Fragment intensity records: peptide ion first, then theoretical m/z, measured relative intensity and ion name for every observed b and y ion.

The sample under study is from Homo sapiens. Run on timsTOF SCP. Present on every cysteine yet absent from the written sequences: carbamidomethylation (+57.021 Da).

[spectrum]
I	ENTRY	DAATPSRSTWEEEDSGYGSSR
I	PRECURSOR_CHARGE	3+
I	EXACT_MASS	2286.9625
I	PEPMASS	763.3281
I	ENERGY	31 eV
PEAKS
mz:666.297 | rel:100 | ion:b12^2
mz:788.332 | rel:76 | ion:b14^2
mz:406.204 | rel:73 | ion:y4
mz:965.414 | rel:64 | ion:y17^2
mz:359.156 | rel:63 | ion:b4
mz:601.775 | rel:60 | ion:b11^2
mz:1015.938 | rel:56 | ion:y18^2
mz:569.268 | rel:55 | ion:y5
mz:626.289 | rel:54 | ion:y6
mz:860.358 | rel:53 | ion:b16^2
mz:701.281 | rel:52 | ion:y12^2
mz:730.818 | rel:49 | ion:b13^2
mz:916.888 | rel:49 | ion:y16^2
mz:479.199 | rel:48 | ion:y9^2
mz:543.241 | rel:43 | ion:b6
mz:713.321 | rel:41 | ion:y7
mz:828.348 | rel:41 | ion:y8
mz:957.391 | rel:39 | ion:y9
mz:970.401 | rel:36 | ion:b18^2
mz:1073.501 | rel:34 | ion:b10
mz:699.342 | rel:32 | ion:b7
mz:887.422 | rel:30 | ion:b9

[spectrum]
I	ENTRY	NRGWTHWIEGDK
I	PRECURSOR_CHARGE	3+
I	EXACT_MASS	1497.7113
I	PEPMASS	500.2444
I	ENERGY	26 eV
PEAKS
mz:676.810 | rel:100 | ion:b11^2
mz:493.241 | rel:95 | ion:y8^2
mz:469.723 | rel:78 | ion:b7^2
mz:747.367 | rel:69 | ion:y6
mz:752.359 | rel:68 | ion:b6
mz:615.300 | rel:57 | ion:b5
mz:514.252 | rel:41 | ion:b4

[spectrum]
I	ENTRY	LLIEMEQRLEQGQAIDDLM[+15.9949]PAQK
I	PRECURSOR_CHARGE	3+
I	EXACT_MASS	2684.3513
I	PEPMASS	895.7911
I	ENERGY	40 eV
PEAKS
mz:559.282 | rel:100 | ion:y10^2
mz:443.261 | rel:97 | ion:y4
mz:1046.519 | rel:90 | ion:y9
mz:651.822 | rel:79 | ion:y12^2
mz:590.297 | rel:75 | ion:y5
mz:1302.636 | rel:68 | ion:y12
mz:820.427 | rel:67 | ion:b14^2
mz:784.909 | rel:65 | ion:b13^2
mz:340.259 | rel:61 | ion:b3
mz:1117.556 | rel:60 | ion:y10
mz:469.302 | rel:8 | ion:b4

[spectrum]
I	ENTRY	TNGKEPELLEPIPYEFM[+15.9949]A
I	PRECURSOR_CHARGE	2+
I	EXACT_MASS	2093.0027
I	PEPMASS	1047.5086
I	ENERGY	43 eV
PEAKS
mz:384.159 | rel:100 | ion:y3
mz:530.257 | rel:93 | ion:b5
mz:773.317 | rel:93 | ion:y6
mz:1111.563 | rel:80 | ion:b10
mz:513.201 | rel:73 | ion:y4
mz:982.520 | rel:71 | ion:b9
mz:1112.497 | rel:66 | ion:y9
mz:676.265 | rel:56 | ion:y5
mz:273.119 | rel:54 | ion:b3
mz:1321.700 | rel:47 | ion:b12
mz:983.454 | rel:44 | ion:y8
mz:756.352 | rel:37 | ion:b7
mz:1225.581 | rel:30 | ion:y10
mz:401.214 | rel:28 | ion:b4

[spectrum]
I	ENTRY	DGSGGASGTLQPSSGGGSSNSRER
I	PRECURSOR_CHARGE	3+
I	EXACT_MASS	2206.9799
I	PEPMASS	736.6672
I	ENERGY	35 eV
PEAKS
mz:532.200 | rel:100 | ion:b7
mz:838.901 | rel:89 | ion:y17^2
mz:946.446 | rel:80 | ion:y20^2
mz:931.412 | rel:78 | ion:b11
mz:1259.550 | rel:7 | ion:b15

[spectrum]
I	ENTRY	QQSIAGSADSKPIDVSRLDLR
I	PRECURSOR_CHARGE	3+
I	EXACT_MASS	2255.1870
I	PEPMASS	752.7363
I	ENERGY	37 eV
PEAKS
mz:836.455 | rel:100 | ion:y15^2
mz:900.484 | rel:94 | ion:y17^2
mz:288.203 | rel:80 | ion:y2
mz:585.791 | rel:67 | ion:b12^2
mz:792.939 | rel:57 | ion:y14^2
mz:757.420 | rel:55 | ion:y13^2
mz:864.966 | rel:53 | ion:y16^2
mz:1000.542 | rel:53 | ion:y19^2
mz:344.156 | rel:52 | ion:b3
mz:957.026 | rel:50 | ion:y18^2
mz:699.907 | rel:50 | ion:y12^2
mz:528.278 | rel:47 | ion:b5
mz:457.241 | rel:42 | ion:b4
mz:592.343 | rel:40 | ion:y10^2
mz:985.003 | rel:30 | ion:b19^2
mz:672.331 | rel:22 | ion:b7
mz:429.761 | rel:11 | ion:y7^2
mz:743.368 | rel:5 | ion:b8

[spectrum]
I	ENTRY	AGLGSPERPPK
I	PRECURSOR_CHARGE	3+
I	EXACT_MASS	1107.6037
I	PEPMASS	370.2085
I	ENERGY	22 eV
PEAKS
mz:519.291 | rel:100 | ion:y10^2
mz:867.468 | rel:99 | ion:y8
mz:483.256 | rel:96 | ion:b6
mz:362.211 | rel:74 | ion:y6^2
mz:490.780 | rel:74 | ion:y9^2
mz:405.727 | rel:66 | ion:y7^2
mz:497.319 | rel:66 | ion:y4
mz:626.362 | rel:64 | ion:y5
mz:434.238 | rel:62 | ion:y8^2
mz:810.447 | rel:49 | ion:y7
mz:723.415 | rel:33 | ion:y6